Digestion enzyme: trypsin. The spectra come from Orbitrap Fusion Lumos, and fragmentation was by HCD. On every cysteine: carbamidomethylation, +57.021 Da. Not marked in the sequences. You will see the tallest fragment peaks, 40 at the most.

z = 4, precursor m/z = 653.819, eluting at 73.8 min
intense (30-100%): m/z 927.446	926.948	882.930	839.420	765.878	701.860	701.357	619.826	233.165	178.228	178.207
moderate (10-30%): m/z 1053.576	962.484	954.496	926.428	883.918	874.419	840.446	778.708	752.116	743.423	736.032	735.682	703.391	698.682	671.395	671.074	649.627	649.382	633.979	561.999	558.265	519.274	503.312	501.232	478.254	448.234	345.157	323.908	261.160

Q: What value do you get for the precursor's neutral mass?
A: 2611.247 Da, from (m/z − 1.00728) × 4.

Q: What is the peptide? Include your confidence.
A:
1. FIEEK(+114.04)SSFEYGQVNHALAAAMR (99%)

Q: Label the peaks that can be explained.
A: 233.165 = a2 | 701.860 = y13(2+) 13C | 701.357 = y13(2+) | 619.826 = y12(2+) | 839.420 = y15(2+) | 882.930 = y16(2+) | 765.878 = y14(2+) | 703.391 = y7 | 261.160 = b2 | 1053.576 = y10 | 519.274 = y5 | 840.446 = y8 | 874.419 = y16-17(2+) | 501.232 = b4-18 | 954.496 = y9 | 345.157 = internal AAAM | 448.234 = y4